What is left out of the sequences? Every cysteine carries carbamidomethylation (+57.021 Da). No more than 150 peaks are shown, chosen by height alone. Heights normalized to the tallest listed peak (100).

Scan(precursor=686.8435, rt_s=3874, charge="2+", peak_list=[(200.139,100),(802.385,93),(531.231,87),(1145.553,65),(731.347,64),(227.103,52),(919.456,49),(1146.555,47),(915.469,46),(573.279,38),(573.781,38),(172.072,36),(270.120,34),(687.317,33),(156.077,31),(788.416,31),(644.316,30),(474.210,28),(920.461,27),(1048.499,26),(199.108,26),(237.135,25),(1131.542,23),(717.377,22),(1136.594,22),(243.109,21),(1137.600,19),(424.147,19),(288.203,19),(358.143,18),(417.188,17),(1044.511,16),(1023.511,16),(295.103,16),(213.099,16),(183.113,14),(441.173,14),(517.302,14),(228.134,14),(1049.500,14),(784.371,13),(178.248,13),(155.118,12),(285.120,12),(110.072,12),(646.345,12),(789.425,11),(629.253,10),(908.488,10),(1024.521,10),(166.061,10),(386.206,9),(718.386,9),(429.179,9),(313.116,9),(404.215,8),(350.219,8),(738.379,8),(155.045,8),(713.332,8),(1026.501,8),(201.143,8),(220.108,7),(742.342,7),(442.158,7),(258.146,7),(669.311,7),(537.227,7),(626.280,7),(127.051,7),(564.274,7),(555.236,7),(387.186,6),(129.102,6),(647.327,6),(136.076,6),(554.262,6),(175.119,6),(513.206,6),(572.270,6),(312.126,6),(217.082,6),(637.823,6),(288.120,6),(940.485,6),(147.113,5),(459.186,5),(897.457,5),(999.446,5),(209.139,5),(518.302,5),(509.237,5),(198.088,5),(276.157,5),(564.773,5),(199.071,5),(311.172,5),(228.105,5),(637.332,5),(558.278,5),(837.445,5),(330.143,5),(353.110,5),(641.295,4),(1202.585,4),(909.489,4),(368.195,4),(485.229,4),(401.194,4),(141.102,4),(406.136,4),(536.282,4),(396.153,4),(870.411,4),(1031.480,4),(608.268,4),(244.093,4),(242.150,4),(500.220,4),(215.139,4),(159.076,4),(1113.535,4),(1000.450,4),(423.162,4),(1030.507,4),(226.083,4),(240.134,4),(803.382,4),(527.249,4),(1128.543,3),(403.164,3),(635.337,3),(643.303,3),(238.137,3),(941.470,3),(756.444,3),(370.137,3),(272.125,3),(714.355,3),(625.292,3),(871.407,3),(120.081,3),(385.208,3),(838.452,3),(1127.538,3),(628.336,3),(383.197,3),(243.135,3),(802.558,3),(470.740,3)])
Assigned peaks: y(1) 147.11, y(2) 276.16, y(3) 404.22, y(4) 517.30, y(5) 646.35, y(6) 717.38, y(7) 788.42, y(8) 919.46, y(9) 1048.50, y(10) 1145.55, y(10)++ 573.28, b(2) 228.13, y(1)-H2O 129.10, y(2)-H2O 258.15, y(3)-H2O 386.21, y(3)-NH3 387.19, y(5)-H2O 628.34, y(9)-NH3 1031.48, y(10)-H2O 1127.54, y(10)-H2O++ 564.27, a(2) 200.14, int(AAE) 272.13, int(PEM) 358.14, int(AAEL) 385.21, int(EMAA) 403.16, int(PEMA) 429.18, int(PEMAA) 500.22, a(2) isotope 201.14, y(4) isotope 518.30, y(10)-H2O++ isotope 564.77, y(10)++ isotope 573.78, y(6) isotope 718.39, y(7) isotope 789.43, y(8) isotope 920.46, y(9) isotope 1049.50, y(10)-H2O isotope 1128.54, y(10) isotope 1146.56
Likeliest peptide: NLPEMAAELQEK
ID confidence: 99%
Elemental formula: C58H97N15O21S; Calculated mass: 1371.6704 Da; Error: +1.5 ppm; Intensity explained: 33%; Backbone bonds with an ion: 10 of 11; Neutral mass: 1371.672 Da; Order not fixed by the main ion series: N1-L2

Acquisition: The sample under study is from Moorella thermoacetica ATCC 39073. Conditions of this sample: strain: ATCC 39073. The proteins underwent trypsin digestion. The instrument in this experiment was Orbitrap Fusion Lumos; ions were fragmented by HCD.